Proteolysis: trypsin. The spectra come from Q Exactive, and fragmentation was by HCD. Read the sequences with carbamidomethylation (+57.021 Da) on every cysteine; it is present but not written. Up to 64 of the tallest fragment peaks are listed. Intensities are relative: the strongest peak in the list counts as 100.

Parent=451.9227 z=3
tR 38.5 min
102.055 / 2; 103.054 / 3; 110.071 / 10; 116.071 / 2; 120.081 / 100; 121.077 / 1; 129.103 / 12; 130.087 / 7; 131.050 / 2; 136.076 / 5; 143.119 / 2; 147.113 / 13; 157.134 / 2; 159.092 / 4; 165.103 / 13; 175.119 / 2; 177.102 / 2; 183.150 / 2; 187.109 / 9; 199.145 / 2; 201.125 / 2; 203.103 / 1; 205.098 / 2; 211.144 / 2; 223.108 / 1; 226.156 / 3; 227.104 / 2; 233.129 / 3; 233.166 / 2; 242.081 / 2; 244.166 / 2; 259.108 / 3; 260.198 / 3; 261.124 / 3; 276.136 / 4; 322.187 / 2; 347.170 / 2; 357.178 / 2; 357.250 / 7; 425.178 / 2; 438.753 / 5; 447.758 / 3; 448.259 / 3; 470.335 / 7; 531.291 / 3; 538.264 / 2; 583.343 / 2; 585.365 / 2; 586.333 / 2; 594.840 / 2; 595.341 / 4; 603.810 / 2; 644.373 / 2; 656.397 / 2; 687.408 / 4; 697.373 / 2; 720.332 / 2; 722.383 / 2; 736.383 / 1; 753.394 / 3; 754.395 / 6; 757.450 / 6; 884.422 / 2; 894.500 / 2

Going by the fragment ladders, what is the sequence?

With a charge of 3+, the precursor at m/z 451.9227 amounts to 1352.746 Da as a neutral molecule.

y-ion ladder, read starting at the C-terminus, from H2O plus a proton (19.018):
y1 147.113: +128.095 = K
y2 260.198: +113.085 = L/I
y3 357.250: +97.052 = P
y4 470.335: +113.085 = L/I
y5 585.365: +115.030 = D
y6 656.397: +71.032 = A
y7 757.450: +101.053 = T
y8 894.500: +137.050 = H
The last y ion falls 459.25 short of MH+, which corresponds to a gap (residues unknown)

b ladder, read from the N-terminal end, beginning with a proton (1.007):
b2 276.136: +275.129 = a gap (could be F + Q, or K + M(+15.99), in either order)
b3 347.170: +71.034 = A
b(n) 884.422: +537.252 = a gap (residues unknown)

Across the two ladders, b 347.170 to the complement of y 894.500: 113.09 = L/I

Partial sequence: <gap 275.129>ALHTADLPLK. L is written for L/I.

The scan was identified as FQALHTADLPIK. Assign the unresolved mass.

Gap 275.129 -> FQ (275.127)
The peptide's calculated mass is 1352.745 Da.

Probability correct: 99%
Ions assigned: immonium H (110.071) | immonium F (120.081) | y1-H2O+ (129.103) | y1-NH3+ (130.087) | y1+ (147.113) | internal-LP-CO (183.150) | internal-LP (211.144) | b2-NH3+ (259.108) | y2+ (260.198) | b2+ (276.136) | internal-ALH (322.187) | b3+ (347.170) | y3+ (357.250) | internal-HTAD (425.178) | y8-H2O++ (438.753) | y8++ (447.758) | y8++ 13C (448.259) | y4+ (470.335) | y5+ (585.365) | y11-H2O++ (594.840) | y11-NH3++ (595.341) | y6+ (656.397) | y7+ (757.450) | b8+ (884.422) | y8+ (894.500)